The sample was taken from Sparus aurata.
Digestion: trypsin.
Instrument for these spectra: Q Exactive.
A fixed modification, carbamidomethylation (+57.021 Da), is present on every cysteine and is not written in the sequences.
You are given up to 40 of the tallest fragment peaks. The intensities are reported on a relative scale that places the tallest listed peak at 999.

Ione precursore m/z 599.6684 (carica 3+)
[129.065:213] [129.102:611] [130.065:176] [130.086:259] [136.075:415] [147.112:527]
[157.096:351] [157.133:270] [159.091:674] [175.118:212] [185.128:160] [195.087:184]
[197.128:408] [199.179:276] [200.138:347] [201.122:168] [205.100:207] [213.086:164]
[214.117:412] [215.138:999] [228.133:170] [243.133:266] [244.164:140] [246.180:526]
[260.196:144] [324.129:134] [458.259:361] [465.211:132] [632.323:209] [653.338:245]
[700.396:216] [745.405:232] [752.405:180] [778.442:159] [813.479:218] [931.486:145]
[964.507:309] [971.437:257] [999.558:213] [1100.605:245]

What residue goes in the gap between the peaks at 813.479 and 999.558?
Measured gap 186.079 versus residue mass 186.079: a match to tryptophan (W).

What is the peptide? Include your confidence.
EIVNIQTWINKPDVK - secure, 99%

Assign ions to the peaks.
y1 = 147.112, y2 = 246.180, y4 = 458.259, y6 = 700.396, y7 = 813.479, y8 = 999.558, y9 = 1100.605, b2 = 243.133, y1-H2O = 129.102, y1-NH3 = 130.086, a2 = 215.138, immonium W = 159.091

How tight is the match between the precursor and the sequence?
Taking 599.6684 as the calculated m/z, the error equals +0.1 ppm.